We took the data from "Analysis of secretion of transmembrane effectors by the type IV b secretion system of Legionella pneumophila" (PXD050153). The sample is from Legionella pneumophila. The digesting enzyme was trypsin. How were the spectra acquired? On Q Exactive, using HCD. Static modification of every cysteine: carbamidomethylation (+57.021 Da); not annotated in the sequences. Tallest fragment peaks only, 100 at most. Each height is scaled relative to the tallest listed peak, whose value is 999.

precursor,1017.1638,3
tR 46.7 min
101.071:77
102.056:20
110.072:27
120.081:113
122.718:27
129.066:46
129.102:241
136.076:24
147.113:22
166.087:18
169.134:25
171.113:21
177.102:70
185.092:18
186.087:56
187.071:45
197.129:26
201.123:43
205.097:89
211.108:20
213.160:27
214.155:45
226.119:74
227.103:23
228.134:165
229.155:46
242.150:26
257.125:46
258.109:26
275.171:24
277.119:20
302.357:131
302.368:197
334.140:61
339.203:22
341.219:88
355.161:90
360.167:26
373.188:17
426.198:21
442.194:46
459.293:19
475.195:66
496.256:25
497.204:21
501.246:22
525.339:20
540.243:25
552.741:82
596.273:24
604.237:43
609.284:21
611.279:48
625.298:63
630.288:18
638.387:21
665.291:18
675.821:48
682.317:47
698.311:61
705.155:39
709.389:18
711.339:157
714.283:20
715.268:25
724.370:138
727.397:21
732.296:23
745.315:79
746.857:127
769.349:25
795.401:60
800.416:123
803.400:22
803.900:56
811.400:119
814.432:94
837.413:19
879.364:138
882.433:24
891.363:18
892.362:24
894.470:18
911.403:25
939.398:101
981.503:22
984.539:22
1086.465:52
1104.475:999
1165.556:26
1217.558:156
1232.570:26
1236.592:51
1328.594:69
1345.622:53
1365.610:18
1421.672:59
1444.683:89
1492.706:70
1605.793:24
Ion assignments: 166.087: y1 +F; 360.167: y3 +GH; 475.195: y4 +D; 604.237: y5 +E; 732.296: y6 +Q; 879.364: y7 +F; 1104.475: y9 +PQ; 552.741: y9 2+; 1217.558: y10 +I; 609.284: y10 2+; 1345.622: y11 +Q; 1444.683: y12 +V; 496.256: b4; 625.298: b5 +E; 724.370: b6 +V; 811.400: b7 +S; 1165.556: b10 +PEQ; 1236.592: b11 +A; 675.821: b12 2+ +N; 1421.672: b13 +A; 711.339: b13 2+; 1492.706: b14 +A; 746.857: b14 2+; 1605.793: b15 +I; 803.400: b15 2+; 714.283: y6-H2O; 715.268: y6-NH3; 1086.465: y9-H2O; 1328.594: y11-NH3; 177.102: internal GF-CO; 185.092: internal SP; 186.087: internal AN; 205.097: internal GF; 213.160: internal IV; 214.155: internal QI-CO; 226.119: internal PQ; 227.103: internal PE; 228.134: internal VQ; 242.150: internal QI; 257.125: internal ANA; 258.109: internal EQ; 277.119: internal FE; 334.140: internal GFE; 339.203: internal QIP; 341.219: internal IVQ; 355.161: internal PEQ; 373.188: internal PQF; 426.198: internal PEQA; 442.194: internal SPEQ; 497.204: internal YGFE; 501.246: internal PQFQ; 540.243: internal PEQAN; 611.279: internal PEQANA; 630.288: internal PQFQE; 745.315: internal PQFQED; 101.071: immonium Q; 102.056: immonium E; 110.072: immonium H; 120.081: immonium F; 136.076: immonium Y
Best hit: KYGFEVSPEQANAAIVQIPQFQEDGHF
Assignment confidence: near certain
PTMs: none
Formula: C139H201N35O43
Mass error: +2.6 ppm
Intensity explained: 70%
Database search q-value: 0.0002
Observed mass: 3048.470 Da
Residues whose order the peaks leave open: K1-F4, P8-Q10, P19-Q20, G25-H26